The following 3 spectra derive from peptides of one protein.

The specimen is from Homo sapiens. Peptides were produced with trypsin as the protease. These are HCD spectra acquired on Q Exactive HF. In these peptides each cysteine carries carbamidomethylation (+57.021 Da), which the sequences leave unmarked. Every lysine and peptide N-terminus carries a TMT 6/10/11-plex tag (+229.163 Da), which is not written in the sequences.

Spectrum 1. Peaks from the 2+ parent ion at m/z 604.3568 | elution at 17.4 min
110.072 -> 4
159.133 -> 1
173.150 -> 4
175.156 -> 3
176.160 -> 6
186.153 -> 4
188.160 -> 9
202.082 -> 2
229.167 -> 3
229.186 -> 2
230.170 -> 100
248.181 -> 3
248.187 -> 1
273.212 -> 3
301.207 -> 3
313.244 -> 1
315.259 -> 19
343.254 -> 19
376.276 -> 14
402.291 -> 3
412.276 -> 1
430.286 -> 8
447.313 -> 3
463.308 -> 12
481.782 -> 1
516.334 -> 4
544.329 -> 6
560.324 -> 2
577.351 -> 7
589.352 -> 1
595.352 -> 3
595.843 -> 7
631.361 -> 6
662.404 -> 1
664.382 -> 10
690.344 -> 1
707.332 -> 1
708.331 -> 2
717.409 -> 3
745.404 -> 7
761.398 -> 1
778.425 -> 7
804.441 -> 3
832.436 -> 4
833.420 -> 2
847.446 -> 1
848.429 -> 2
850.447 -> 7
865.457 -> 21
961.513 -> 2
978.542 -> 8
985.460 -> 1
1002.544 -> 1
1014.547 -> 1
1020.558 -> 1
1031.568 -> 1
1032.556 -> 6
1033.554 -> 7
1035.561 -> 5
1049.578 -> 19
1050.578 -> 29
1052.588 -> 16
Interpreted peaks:
whole tag: 230.170
y6: 865.457
a1: 315.259
b1: 343.254
y1: 376.276
y2: 463.308
y4: 664.382
b2: 430.286
b5: 745.404
y3: 577.351
precursor-NH3 2+: 595.843
y5: 778.425
b3: 544.329
b4: 631.361
b6: 832.436
a3: 516.334
a6: 804.441
a2: 402.291
precursor-H2O 2+: 595.352
a5: 717.409
y6-NH3: 848.429
y3-NH3: 560.324
y5-NH3: 761.398
y6-H2O: 847.446
b2-H2O: 412.276
Sequences that fit:
#1 LSNSNSK (confidence 99%)

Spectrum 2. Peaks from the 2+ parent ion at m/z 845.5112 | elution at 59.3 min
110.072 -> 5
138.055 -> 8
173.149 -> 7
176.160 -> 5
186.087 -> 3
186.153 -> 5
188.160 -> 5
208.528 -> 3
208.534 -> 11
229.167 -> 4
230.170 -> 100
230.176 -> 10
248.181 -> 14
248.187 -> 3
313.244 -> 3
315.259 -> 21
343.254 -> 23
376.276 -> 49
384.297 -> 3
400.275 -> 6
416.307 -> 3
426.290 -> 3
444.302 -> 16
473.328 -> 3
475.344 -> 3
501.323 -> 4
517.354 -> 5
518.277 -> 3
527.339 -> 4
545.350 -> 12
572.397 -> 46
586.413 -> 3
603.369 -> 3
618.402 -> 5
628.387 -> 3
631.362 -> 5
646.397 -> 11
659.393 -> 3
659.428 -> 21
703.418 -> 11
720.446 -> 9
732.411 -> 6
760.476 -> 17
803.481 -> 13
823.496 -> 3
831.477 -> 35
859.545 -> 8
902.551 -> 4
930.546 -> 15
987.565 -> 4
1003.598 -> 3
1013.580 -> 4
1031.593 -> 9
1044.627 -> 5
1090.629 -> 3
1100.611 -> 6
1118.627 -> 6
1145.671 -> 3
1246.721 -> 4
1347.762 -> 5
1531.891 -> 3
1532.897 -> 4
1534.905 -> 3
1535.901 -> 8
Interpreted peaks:
whole tag: 230.170
y1: 376.276
y3: 572.397
b6: 831.477
b1: 343.254
a1: 315.259
y4: 659.428
y5: 760.476
b2: 444.302
b7: 930.546
a6: 803.481
b3: 545.350
b5: 703.418
b4: 646.397
b8: 1031.593
y6: 859.545
b9: 1118.627
b9-H2O: 1100.611
y11: 1347.762
y8: 1044.627
a3: 517.354
a4: 618.402
b3-H2O: 527.339
a7: 902.551
b8-H2O: 1013.580
y10: 1246.721
y2: 475.344
b4-H2O: 628.387
int. GQ: 186.087
y9: 1145.671
a8: 1003.598
a2: 416.307
a9: 1090.629
b2-H2O: 426.290
Sequences that fit:
#1 LTTTGQVTSPVK (confidence 99%)

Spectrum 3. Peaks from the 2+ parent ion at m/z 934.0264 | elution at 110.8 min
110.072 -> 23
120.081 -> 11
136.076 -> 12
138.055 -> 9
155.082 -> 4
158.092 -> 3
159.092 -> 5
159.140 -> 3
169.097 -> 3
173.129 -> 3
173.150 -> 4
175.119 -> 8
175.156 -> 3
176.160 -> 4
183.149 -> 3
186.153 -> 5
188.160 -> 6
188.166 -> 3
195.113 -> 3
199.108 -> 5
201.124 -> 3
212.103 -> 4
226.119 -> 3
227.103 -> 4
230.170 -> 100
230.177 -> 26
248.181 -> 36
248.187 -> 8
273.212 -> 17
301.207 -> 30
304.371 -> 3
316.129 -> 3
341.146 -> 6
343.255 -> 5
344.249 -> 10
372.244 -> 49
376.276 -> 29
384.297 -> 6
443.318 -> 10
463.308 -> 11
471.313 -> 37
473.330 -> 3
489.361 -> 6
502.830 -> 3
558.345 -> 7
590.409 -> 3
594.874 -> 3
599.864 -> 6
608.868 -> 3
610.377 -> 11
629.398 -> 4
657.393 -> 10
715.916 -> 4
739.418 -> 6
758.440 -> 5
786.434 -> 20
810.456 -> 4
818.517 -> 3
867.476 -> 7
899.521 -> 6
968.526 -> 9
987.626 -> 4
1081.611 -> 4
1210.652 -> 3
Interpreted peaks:
whole tag: 230.170
b2: 372.244
b3: 471.313
b1: 301.207
y1: 376.276
b5: 786.434
a1: 273.212
y3: 610.377
y2: 463.308
F immonium: 120.081
b4: 657.393
a2: 344.249
a3: 443.318
y7: 968.526
y6: 867.476
y4: 739.418
b6: 899.521
W immonium: 159.092
a5: 758.440
y5: 810.456
a4: 629.398
y8: 1081.611
y9: 1210.652
int. WE: 316.129
Sequences that fit:
#1 AAVWEITGAEFSK (confidence 99%)

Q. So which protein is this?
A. DNA ligase 3 (LIG3, P49916).

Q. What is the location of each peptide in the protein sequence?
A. LTTTGQVTSPVK (202-213), AAVWEITGAEFSK (779-791), LSNSNSK (884-890).

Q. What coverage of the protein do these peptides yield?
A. covered=32; length=1009 residues; coverage=3%